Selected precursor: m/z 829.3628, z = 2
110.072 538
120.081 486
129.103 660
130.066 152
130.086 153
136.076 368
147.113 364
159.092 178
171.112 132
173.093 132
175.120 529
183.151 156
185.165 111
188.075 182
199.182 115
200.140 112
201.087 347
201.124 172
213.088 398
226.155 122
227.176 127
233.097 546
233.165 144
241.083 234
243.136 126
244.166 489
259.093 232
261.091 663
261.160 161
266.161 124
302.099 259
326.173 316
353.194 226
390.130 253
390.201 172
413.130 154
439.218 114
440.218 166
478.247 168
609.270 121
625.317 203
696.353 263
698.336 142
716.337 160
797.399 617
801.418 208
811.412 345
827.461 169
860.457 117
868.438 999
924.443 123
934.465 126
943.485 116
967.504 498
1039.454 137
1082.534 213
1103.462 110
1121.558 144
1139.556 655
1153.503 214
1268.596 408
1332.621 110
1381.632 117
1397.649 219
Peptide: MEEEGDVATAFTMAR
Confidence: confident
Calculated mass: 1656.7124 Da
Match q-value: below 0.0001
Neutral mass: 1656.711 Da
Residues whose order the peaks leave open: M1-E2, T12-A14
Matched peaks: imm F (120.081) | internal-VA (171.112) | internal-AT (173.093) | y1 (175.120) | a2 (233.097) | internal-EE-H2O (241.083) | internal-EE (259.093) | b2 (261.091) | internal-EGD (302.099) | b3 (390.130) | y7-H2O++ (390.201) | y4 (478.247) | y5 (625.317) | y6 (696.353) | y7 (797.399) | y8 (868.438) | y9 (967.504) | y10 (1082.534) | y11 (1139.556) | y12 (1268.596) | y13 (1397.649)

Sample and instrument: Digestion of the proteins employed trypsin. Fragmentation type: HCD.